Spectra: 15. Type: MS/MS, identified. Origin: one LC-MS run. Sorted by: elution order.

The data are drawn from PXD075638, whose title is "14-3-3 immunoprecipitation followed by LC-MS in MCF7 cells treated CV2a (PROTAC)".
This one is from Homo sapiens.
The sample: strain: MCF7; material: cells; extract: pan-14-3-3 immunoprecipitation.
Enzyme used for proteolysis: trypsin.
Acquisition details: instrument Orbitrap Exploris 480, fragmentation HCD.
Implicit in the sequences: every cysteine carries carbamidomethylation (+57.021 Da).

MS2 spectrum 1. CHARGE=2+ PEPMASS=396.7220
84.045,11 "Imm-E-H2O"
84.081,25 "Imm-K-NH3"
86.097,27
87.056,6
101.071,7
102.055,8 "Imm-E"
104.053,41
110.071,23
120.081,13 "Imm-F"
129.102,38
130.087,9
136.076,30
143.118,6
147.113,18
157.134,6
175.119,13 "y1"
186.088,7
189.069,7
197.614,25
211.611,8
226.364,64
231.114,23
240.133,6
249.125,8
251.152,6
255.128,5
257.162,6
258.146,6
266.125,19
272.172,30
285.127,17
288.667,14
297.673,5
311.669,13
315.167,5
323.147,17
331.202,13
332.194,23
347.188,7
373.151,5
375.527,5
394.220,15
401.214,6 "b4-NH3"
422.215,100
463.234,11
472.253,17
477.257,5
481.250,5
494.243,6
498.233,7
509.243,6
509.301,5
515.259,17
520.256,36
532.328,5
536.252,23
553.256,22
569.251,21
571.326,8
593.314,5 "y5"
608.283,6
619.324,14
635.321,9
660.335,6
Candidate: KAFAEAR
Estimated confidence: 0.85

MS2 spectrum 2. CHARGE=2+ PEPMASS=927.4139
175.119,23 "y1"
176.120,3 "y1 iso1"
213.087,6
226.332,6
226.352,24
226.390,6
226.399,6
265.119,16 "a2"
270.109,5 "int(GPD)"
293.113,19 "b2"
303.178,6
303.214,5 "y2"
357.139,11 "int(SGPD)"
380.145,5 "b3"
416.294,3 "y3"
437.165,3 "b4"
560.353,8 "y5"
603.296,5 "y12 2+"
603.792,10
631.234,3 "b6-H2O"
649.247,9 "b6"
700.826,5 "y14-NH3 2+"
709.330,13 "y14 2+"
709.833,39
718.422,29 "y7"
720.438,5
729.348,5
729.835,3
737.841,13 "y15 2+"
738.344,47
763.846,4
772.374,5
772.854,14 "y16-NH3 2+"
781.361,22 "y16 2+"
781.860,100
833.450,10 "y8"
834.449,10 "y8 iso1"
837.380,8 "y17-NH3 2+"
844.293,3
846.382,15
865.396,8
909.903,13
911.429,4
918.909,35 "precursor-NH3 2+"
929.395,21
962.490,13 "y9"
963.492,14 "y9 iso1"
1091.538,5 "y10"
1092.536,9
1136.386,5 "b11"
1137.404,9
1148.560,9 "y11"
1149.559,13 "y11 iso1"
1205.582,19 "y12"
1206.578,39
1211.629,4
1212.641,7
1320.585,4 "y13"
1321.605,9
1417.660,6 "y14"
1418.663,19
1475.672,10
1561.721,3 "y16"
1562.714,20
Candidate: YESGPDGGEEDGTGSLKR
Estimated confidence: 0.99

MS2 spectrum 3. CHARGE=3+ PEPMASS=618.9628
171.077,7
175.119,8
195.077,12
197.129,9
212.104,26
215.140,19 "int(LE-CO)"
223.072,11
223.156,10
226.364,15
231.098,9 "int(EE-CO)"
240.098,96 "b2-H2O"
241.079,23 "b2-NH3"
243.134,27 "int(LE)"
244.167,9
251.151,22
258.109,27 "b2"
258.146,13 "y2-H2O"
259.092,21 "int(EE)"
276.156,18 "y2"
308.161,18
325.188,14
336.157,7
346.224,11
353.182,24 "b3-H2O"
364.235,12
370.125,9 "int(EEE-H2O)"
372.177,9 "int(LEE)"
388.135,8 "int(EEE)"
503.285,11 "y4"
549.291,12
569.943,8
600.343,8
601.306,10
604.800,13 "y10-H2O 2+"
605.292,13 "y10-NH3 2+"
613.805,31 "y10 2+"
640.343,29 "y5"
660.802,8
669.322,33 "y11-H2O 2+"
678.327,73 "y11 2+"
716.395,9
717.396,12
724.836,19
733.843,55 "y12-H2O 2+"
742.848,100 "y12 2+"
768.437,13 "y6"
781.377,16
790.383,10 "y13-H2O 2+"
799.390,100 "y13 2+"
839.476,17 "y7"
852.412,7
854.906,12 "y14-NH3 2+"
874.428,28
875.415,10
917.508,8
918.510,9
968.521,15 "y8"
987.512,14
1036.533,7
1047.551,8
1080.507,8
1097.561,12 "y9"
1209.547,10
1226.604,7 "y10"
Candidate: EQLEEEEEAKHNLEK
Estimated confidence: 0.99

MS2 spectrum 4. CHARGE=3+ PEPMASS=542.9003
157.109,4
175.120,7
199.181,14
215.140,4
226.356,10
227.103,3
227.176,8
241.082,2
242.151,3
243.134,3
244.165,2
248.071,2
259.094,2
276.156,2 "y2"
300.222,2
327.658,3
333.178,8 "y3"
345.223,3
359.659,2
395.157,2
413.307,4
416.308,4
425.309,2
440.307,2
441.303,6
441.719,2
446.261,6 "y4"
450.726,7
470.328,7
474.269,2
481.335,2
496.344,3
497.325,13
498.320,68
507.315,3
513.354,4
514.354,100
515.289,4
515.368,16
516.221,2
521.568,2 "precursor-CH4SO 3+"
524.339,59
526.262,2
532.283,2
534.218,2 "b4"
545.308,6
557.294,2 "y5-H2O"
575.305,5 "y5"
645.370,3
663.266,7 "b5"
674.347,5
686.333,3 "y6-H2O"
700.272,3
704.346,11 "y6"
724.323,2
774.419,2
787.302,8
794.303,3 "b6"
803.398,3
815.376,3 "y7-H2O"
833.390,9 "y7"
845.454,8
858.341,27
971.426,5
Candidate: M[+15.9949]EKEEMEEELGEK
Estimated confidence: 0.90
Further peaks fit a co-eluting peptide: EGPEEAEGLR, charge 2, m/z 543.76; its peaks: 175.120 is y1; 345.223 is y3; 474.269 is y4; 545.308 is y5; 674.347 is y6

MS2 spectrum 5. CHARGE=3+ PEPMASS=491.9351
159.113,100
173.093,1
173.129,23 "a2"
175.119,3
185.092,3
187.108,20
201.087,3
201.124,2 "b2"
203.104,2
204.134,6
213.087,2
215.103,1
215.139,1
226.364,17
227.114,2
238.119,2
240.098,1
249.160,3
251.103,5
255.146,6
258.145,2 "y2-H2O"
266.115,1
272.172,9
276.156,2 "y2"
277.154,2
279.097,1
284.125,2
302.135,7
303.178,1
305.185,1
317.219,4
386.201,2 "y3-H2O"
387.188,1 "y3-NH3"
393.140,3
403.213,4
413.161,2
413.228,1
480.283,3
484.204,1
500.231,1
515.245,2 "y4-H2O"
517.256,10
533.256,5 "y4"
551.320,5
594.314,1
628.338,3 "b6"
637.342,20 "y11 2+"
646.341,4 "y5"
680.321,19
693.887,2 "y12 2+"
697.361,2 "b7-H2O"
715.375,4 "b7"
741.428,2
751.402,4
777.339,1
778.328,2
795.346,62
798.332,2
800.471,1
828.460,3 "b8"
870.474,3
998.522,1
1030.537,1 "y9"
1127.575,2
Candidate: SLSRPSSLIEQEK
Estimated confidence: 0.99

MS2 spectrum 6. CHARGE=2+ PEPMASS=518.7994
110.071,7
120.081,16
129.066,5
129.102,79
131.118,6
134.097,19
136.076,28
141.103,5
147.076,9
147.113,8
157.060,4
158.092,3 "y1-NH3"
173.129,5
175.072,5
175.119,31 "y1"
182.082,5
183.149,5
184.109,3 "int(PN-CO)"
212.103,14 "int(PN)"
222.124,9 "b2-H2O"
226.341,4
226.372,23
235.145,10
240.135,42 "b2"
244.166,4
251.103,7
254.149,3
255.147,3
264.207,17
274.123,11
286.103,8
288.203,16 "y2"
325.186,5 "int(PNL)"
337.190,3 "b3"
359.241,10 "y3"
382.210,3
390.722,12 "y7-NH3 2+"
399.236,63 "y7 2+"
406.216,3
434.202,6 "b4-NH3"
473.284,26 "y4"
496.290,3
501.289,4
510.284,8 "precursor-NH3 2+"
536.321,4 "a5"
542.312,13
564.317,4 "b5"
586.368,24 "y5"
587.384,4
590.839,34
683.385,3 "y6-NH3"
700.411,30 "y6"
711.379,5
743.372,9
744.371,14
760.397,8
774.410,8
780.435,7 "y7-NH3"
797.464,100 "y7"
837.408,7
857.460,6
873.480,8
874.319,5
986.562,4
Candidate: [-17.0265]-QKPNLNAIR
Estimated confidence: 0.99

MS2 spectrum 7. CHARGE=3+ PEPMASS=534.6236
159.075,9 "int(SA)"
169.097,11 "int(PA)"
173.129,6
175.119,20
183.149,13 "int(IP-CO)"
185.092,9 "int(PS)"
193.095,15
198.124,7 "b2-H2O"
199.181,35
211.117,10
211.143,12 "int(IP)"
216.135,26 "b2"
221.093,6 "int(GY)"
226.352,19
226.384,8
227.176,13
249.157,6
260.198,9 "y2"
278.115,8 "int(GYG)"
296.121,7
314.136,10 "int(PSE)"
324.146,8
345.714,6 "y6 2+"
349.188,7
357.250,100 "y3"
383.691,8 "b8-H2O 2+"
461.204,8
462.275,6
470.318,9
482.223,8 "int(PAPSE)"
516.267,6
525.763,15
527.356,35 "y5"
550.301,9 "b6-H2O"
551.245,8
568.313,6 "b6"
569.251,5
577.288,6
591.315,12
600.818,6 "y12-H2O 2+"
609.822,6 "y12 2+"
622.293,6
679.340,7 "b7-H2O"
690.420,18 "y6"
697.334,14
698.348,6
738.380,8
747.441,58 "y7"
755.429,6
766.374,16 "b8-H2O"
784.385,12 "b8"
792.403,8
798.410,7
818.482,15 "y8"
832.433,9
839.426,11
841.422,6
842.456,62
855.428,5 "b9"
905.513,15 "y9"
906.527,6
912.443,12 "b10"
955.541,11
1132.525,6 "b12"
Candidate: SKPAPSESAGYGIPLK
Estimated confidence: 0.99

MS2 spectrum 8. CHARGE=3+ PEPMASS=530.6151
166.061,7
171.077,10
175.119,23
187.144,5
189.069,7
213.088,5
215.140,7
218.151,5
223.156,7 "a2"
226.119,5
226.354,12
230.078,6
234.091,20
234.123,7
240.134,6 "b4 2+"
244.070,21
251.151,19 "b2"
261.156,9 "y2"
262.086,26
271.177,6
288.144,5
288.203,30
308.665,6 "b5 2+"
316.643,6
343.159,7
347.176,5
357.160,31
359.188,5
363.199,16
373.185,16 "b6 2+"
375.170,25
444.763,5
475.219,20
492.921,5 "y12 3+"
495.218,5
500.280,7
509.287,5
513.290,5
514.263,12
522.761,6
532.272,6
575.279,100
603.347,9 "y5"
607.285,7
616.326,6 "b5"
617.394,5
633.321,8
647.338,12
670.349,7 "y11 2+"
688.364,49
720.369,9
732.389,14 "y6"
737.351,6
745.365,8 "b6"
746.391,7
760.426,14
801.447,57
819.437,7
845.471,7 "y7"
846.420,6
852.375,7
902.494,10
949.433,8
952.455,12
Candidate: LHIDHEIETLQNK
Estimated confidence: 0.90

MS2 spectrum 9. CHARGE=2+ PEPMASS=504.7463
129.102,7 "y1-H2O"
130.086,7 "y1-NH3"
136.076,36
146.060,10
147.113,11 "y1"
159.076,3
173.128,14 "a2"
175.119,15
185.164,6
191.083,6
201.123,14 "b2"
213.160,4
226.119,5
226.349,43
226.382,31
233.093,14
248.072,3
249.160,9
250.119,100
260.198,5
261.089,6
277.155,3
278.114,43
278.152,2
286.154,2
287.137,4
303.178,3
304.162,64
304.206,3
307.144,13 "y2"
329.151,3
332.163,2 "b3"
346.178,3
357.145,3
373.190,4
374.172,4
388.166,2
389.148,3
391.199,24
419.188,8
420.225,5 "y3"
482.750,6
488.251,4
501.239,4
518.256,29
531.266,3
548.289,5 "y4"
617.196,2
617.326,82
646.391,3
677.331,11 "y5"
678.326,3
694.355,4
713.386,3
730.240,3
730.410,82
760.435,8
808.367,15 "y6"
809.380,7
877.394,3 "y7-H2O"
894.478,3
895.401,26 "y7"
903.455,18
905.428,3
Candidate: LSMEQICK
Estimated confidence: 0.90
Further peaks fit a co-eluting peptide: NYIVVDER, charge 2, m/z 504.26; its peaks: 175.119 is y1; 278.114 is b2; 304.162 is y2; 391.199 is b3; 419.188 is y3; 518.256 is y4; 617.326 is y5; 730.410 is y6

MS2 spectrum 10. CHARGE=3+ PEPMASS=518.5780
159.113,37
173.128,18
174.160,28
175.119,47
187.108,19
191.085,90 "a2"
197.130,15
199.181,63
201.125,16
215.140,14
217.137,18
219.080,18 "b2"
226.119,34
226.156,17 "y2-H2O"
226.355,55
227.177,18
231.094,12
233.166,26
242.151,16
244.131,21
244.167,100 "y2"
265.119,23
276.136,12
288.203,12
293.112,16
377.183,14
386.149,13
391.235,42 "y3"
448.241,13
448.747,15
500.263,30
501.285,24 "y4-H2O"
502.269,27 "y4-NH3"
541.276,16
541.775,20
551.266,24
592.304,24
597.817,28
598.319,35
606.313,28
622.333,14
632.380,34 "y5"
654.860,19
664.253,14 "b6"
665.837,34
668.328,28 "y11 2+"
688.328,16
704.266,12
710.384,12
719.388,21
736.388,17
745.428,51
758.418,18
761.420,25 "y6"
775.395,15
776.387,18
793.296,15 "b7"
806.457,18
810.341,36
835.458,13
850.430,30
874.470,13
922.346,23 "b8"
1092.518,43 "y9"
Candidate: SMDKSDEELQFPK
Estimated confidence: 0.99

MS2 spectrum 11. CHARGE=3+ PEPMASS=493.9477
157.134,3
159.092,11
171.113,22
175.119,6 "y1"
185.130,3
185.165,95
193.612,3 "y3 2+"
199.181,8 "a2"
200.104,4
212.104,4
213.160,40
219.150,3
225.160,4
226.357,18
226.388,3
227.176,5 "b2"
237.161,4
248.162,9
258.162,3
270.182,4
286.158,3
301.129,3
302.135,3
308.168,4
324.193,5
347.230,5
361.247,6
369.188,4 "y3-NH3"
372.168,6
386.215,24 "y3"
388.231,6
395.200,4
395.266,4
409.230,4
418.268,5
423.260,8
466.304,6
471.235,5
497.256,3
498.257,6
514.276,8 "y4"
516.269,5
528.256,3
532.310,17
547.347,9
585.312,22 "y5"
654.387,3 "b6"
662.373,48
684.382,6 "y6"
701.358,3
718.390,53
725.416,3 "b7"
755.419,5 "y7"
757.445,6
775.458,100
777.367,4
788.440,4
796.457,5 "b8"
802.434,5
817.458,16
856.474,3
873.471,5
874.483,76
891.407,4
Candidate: LLLEQGAAVAQPNR
Estimated confidence: 0.90

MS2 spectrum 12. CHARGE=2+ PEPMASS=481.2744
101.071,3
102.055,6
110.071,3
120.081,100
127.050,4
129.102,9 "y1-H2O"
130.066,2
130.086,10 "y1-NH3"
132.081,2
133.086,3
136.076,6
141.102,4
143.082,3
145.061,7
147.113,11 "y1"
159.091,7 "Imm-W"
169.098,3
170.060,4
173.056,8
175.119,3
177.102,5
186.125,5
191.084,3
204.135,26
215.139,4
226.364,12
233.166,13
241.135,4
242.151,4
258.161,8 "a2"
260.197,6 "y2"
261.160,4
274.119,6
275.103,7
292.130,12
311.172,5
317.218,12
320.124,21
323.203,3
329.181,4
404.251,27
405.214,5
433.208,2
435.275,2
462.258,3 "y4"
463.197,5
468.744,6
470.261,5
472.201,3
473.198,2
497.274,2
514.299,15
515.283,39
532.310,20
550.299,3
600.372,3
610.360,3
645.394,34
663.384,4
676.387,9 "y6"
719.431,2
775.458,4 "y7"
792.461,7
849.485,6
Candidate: WVTISDLK
Estimated confidence: 0.90

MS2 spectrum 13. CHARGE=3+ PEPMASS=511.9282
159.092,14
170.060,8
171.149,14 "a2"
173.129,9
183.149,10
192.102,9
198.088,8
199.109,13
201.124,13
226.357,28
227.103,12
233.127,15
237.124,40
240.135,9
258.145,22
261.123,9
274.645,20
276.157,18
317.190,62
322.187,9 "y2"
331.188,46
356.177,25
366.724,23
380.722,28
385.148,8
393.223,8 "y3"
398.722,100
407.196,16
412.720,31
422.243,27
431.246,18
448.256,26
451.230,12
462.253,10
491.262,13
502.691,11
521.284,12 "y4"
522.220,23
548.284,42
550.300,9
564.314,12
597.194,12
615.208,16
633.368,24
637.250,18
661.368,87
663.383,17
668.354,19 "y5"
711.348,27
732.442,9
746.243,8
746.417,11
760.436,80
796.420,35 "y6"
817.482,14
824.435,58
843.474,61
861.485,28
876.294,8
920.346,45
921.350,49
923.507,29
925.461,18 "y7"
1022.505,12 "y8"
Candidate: VVDPTPEQFQAFR
Estimated confidence: 0.90

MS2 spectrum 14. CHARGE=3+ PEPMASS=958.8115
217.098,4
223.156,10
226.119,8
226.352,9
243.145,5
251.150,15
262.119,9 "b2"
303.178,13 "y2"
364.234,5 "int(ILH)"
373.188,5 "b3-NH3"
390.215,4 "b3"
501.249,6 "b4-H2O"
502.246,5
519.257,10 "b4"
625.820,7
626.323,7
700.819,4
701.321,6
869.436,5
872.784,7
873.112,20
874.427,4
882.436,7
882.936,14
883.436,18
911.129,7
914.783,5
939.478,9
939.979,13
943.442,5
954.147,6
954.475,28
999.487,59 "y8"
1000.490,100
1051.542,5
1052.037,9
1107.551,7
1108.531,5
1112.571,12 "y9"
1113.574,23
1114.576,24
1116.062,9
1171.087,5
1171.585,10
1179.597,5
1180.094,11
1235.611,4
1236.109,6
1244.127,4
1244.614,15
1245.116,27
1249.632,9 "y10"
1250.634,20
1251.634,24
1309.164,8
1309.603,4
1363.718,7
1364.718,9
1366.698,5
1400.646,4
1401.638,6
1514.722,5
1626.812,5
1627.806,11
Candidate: FNKEQQNAFYEILHLPNLNEEQR
Estimated confidence: 0.90

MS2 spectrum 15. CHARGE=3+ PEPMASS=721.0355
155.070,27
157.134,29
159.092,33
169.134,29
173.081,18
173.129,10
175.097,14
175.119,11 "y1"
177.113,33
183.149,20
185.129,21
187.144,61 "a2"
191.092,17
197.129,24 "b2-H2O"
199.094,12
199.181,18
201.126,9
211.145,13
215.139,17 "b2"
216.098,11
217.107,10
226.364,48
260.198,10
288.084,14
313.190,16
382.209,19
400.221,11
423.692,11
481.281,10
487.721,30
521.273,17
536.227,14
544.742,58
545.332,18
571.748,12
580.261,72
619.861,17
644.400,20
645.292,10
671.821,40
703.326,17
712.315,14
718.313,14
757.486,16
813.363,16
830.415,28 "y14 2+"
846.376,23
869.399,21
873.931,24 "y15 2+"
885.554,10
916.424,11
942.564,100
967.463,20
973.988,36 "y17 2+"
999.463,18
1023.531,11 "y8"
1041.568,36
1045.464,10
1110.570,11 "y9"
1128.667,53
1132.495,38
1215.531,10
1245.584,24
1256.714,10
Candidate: TLSISPLSDHSFDLQTMIR
Estimated confidence: 0.90
Further peaks fit a co-eluting peptide: VPLSEFDFSWSK, charge 2, m/z 721.36; its peaks: 916.424 is y7; 1045.464 is y8; 1132.495 is y9; 1245.584 is y10